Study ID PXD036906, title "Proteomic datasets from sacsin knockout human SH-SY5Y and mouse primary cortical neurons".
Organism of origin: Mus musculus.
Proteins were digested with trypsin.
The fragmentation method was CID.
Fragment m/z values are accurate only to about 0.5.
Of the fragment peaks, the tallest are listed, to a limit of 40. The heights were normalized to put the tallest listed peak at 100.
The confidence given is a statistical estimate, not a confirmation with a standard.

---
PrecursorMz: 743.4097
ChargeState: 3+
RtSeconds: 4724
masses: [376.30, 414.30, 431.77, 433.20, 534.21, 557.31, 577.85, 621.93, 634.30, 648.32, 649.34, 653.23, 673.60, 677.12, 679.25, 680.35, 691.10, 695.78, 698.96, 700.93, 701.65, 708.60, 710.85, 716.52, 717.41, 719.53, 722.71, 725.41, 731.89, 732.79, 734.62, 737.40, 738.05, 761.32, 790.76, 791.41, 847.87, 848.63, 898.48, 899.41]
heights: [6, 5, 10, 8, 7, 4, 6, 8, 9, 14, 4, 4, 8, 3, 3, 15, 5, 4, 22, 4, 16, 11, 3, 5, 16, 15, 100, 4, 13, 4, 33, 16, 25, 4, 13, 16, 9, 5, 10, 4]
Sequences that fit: {"[TMT6plex]-K[TMT6plex]C[Carbamidomethyl]DEYIEALNTGK[TMT6plex]": 0.99}
Modifications: a TMT 6/10/11-plex tag on the N-terminus, a TMT 6/10/11-plex tag on K1, carbamidomethylation on C2 and a TMT 6/10/11-plex tag on K13
Chemical formula: C89[13C]12H165N20[15N]3O30S
Error: -2.4 ppm
Bonds covered: 9 of 12
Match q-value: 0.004
Source protein: DNA-directed RNA polymerase subunit (Polr3a, B2RXC6)
Observed mass: 2227.207 Da
Stretches of unproven order: K1-D3, E4-Y5
Labelled peaks: 376.30 y1; 431.77 b3(2+); 433.20 y2; 534.21 y3; 577.85 b5(2+); 634.30 b6(2+); 648.32 y4; 649.34 y4 M+1; 698.96 b7(2+); 719.53 a2; 734.62 b8(2+); 737.40 p-18(3+); 761.32 y5; 791.41 b9(2+); 847.87 b10(2+); 898.48 b11(2+)